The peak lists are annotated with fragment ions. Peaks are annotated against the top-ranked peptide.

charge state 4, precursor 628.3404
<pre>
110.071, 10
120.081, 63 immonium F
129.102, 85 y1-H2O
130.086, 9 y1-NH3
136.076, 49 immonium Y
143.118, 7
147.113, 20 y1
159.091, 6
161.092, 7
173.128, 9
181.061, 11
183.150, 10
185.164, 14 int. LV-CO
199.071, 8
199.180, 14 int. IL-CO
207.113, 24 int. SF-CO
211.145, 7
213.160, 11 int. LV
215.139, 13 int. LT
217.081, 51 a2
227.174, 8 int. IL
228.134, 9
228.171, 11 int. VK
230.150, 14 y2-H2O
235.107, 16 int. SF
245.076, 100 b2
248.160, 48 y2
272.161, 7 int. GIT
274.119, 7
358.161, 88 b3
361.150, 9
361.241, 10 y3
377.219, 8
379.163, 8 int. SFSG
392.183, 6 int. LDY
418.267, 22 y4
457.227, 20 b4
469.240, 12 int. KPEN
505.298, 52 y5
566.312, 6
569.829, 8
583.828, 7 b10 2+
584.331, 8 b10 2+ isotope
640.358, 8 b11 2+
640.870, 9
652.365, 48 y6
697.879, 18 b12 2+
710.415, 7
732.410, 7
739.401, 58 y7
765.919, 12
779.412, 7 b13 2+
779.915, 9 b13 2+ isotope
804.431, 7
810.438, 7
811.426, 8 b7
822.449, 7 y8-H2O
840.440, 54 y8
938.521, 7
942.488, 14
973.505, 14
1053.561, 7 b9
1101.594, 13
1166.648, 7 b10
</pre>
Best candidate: DELVKPENKILDYLTSFSGITK, high, 99%
Precursor error: +0.4 ppm
Intensity explained: 82%
Residues whose order the peaks leave open: D1-E2, K5-E7, N8-K9

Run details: Sample conditions: run type: standard. Fragmentation by HCD. Source: synthetic peptides.